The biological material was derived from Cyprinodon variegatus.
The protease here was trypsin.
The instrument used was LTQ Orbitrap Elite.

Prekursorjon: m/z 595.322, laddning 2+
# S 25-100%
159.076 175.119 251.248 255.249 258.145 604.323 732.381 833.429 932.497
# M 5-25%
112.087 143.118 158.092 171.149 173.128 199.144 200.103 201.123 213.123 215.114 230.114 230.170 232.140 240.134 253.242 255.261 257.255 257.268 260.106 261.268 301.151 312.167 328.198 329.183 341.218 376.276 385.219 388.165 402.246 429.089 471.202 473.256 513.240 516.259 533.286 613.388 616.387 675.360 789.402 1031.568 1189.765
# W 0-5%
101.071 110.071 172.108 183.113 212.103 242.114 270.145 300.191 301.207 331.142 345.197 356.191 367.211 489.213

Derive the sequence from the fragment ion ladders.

From precursor m/z 595.322 and charge 2+, the neutral mass comes to 1188.629 Da.

Here is the y series, read from the C-terminus and starting from water plus a proton (19.018):
y1 175.119: +156.101 = R
y2 232.140: +57.021 = G
y4 402.246: +170.106 = a gap that could be A + V, or G + L/I
y5 533.286: +131.040 = M
y6 604.323: +71.037 = A
y7 675.360: +71.037 = A
y8 732.381: +57.021 = G
y9 833.429: +101.048 = T
y10 932.497: +99.068 = V
y11 1031.568: +99.071 = V
From the end of the y ladder to the whole peptide (MH+): 158.07 = a gap that could be A + S, or G + T

b ladder, read from the N-terminal end, beginning with a proton (1.007):
b2 159.076: +158.069 = a gap that could be A + S, or G + T
b3 258.145: +99.069 = V

Together the steps give {158.069}VVTGAAM{170.106}GR, with each open stretch written as its mass.

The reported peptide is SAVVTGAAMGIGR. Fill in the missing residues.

SA accounts for the 158.069 gap (calc. 158.069).
GI accounts for the 170.106 gap (calc. 170.106).
The peptide's calculated mass is 1188.628 Da.

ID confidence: very high
Peak labels: {"175.119": "y1", "232.140": "y2", "402.246": "y4", "533.286": "y5", "604.323": "y6", "675.360": "y7", "732.381": "y8", "833.429": "y9", "932.497": "y10", "1031.568": "y11", "159.076": "b2", "258.145": "b3", "158.092": "y1-17", "215.114": "y2-17", "328.198": "y3-17", "385.219": "y4-17", "516.259": "y5-17", "240.134": "b3-18", "171.149": "int. VV-28", "173.128": "int. VT-28", "183.113": "int. VT-18", "199.144": "int. VV", "200.103": "int. GAA", "201.123": "int. VT", "212.103": "int. TGA-18", "230.114": "int. TGA", "260.106": "int. AMG", "300.191": "int. VVT", "301.151": "int. TGAA", "329.183": "int. VTGA", "331.142": "int. GAAM", "112.087": "immonium R-17"}